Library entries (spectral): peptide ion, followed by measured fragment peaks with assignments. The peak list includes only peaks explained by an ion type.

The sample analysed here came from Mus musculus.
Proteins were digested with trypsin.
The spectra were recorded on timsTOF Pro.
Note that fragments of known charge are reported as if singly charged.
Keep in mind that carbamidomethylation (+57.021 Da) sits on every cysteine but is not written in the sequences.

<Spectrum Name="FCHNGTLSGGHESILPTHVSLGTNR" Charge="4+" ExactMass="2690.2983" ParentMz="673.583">
<moz>308.105 445.163 447.231 560.316 647.346 746.414 883.472 1081.569 1140.501 1168.499 1194.649 1297.540 1366.554 1384.566 1394.769 1479.646 1497.654 1523.812 1610.734 1660.874 1790.830 1808.834 1861.959 1862.954 1945.895 2044.960 2114.980 2131.990 2133.104 2229.150 2384.202 2691.300</moz>
<intensity>28 34 59 49 378 263 75 105 37 61 50 35 24 70 28 33 50 48 73 41 78 107 28 43 80 59 20 61 75 20 310 999</intensity>
<ion>"b2" "b3" "y4" "y5" "y6" "y7" "y8" "y10" "a11" "b11" "y11" "b12" "b13-H2O" "b13" "y13" "b14-H2O" "b14" "y14" "b15" "y15" "b17-H2O" "b17" "y18" "y18 iso1" "b18" "b19" "b20-NH3" "b20" "y21" "y22-H2O" "y23" "precursor"</ion>
</Spectrum>
Confidence in the match: 99%

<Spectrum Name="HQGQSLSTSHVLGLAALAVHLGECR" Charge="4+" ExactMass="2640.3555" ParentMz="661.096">
<moz>335.149 451.204 521.212 634.296 723.376 738.354 771.356 870.422 908.419 926.432 941.461 1035.490 1045.480 1063.489 1125.584 1162.556 1275.639 1321.183 1321.688 1332.658 1366.720 1479.806 1516.784 1578.875 1587.820 1700.902 1715.937 1771.941 1904.018 2008.065 2376.242 2487.261</moz>
<intensity>41 39 341 323 79 41 521 155 73 127 245 82 120 282 85 294 140 526 999 134 128 212 212 87 318 98 54 88 55 80 208 44</intensity>
<ion>"y2" "b4" "y4" "y5" "b14^2+" "b7" "y6" "y7" "b9-H2O" "b9" "y8" "a10" "b10-H2O" "b10" "y10" "b11" "b12" "precursor^2+" "precursor^2+ iso1" "b13" "y13" "y14" "b15" "y15" "b16" "b17" "y16" "b18" "y18" "b20" "y23" "y24-NH3"</ion>
</Spectrum>
Confidence in the match: 99%